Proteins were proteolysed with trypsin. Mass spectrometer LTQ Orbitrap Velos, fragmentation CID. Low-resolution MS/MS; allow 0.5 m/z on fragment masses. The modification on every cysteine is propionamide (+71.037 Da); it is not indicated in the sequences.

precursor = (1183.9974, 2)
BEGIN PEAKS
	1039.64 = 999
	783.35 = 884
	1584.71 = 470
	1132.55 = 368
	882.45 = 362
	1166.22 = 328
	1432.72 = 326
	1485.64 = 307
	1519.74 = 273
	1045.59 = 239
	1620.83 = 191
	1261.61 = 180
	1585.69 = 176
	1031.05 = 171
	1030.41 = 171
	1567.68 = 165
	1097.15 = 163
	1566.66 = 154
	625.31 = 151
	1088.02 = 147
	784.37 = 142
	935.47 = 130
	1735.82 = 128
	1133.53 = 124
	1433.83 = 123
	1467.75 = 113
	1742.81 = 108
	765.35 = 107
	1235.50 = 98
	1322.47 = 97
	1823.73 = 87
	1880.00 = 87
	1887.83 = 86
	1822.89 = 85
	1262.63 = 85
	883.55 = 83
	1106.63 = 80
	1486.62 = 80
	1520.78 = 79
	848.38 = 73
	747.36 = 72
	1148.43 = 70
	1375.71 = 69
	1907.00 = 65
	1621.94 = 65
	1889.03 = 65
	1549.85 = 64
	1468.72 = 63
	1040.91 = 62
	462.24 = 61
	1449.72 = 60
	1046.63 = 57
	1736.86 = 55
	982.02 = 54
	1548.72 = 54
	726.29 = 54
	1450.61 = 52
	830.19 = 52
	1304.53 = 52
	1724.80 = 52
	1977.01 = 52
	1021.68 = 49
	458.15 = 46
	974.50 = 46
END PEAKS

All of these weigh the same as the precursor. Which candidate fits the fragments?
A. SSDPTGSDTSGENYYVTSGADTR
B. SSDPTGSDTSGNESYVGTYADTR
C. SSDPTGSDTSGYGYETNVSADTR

(B)
Count of matched b and y ions: 16 for A, 27 for B and 14 for C.

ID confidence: 0.99
What each peak is:
ion	m/z
y4	462.24
y5	625.31
y6	726.29
b8	747.36
y7-H2O	765.35
y7	783.35
y7 13C	784.37
b9	848.38
y8	882.45
y8 13C	883.55
b10	935.47
b11-H2O	974.50
y19-H2O^2+	982.02
y20^2+	1039.64
y9	1045.59
y9 13C	1046.63
y21-H2O^2+	1088.02
y21^2+	1097.15
b12	1106.63
y10	1132.55
y10 13C	1133.53
b13	1235.50
y11	1261.61
y11 13C	1262.63
b14-H2O	1304.53
b14	1322.47
y12	1375.71
y13	1432.72
y13 13C	1433.83
b15-H2O	1467.75
b15	1485.64
b15 13C	1486.62
y14	1519.74
y14 13C	1520.78
b16-H2O	1566.66
b16-NH3	1567.68
b16	1584.71
b16 13C	1585.69
y15	1620.83
y15 13C	1621.94
b18-H2O	1724.80
y16	1735.82
y16 13C	1736.86
b18	1742.81
y17	1822.89
y17 13C	1823.73
y18	1880.00
b19-H2O	1887.83
b20	1977.01